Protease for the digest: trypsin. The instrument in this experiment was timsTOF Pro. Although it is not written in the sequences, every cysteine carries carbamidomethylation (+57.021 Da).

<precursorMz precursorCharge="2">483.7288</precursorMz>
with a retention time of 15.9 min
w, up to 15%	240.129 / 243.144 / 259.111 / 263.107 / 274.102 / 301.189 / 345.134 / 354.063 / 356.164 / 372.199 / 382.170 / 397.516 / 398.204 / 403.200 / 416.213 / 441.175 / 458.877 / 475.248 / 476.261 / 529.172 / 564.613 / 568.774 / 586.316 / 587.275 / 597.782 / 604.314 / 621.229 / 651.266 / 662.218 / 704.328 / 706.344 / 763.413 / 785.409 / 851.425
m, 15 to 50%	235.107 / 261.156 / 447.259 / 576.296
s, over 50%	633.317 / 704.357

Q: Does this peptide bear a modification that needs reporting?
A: No, none.

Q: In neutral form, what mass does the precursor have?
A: 965.443 Da, where the mass equals 2 times (m/z − 1.00728).

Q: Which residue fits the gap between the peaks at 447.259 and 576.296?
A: The gap amounts to 129.037; the matching residue is glutamate (E) at residue mass 129.043.

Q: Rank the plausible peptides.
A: DFAGESVNK, firm, 99%

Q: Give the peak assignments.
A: a2 at 235.107; y2-H2O at 243.144; y2 at 261.156; b2 at 263.107; internal-GES at 274.102; y4 at 447.259; y5 at 576.296; y6 at 633.317; y7 at 704.357; y8 at 851.425

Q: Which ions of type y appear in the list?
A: y2, y4, y5, y6, y7 and y8.